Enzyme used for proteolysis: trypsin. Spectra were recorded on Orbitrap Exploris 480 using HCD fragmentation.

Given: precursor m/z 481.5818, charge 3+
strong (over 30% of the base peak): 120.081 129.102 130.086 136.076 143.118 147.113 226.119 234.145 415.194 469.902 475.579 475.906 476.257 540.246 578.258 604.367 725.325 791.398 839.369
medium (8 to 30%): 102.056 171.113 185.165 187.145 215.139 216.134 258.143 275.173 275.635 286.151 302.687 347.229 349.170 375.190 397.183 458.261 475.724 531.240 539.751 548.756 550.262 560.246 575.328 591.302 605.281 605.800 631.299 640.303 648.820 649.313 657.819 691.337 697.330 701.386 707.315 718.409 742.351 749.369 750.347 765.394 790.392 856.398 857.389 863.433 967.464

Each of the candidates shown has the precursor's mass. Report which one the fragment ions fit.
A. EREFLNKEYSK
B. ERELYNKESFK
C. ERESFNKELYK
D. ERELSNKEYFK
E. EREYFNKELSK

Best fit: E
The matched b and y ions number 5 for A, 5 for B, 4 for C, 4 for D and 14 for E.

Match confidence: 0.99
Fragment ions: 147.113 -> y1 +K | 234.145 -> y2 +S | 347.229 -> y3 +L | 604.367 -> y5 +KE | 302.687 -> y5++ | 718.409 -> y6 +N | 286.151 -> b2 +ER | 415.194 -> b3 +E | 578.258 -> b4 +Y | 725.325 -> b5 +F | 839.369 -> b6 +N | 967.464 -> b7 +K | 548.756 -> b8++ +E | 648.820 -> b10++ +LS | 129.102 -> y1-H2O | 130.086 -> y1-NH3 | 216.134 -> y2-H2O | 458.261 -> y4-H2O | 701.386 -> y6-NH3 | 397.183 -> b3-H2O | 560.246 -> b4-H2O | 707.315 -> b5-H2O | 475.724 -> b7-NH3++ | 539.751 -> b8-H2O++ | 540.246 -> b8-NH3++ | 640.303 -> b10-NH3++ | 102.056 -> a1 | 550.262 -> a4 | 697.330 -> a5 | 475.579 -> p-H2O+++ | 475.906 -> p-NH3+++ | 258.143 -> internal-KE | 120.081 -> Imm-F | 136.076 -> Imm-Y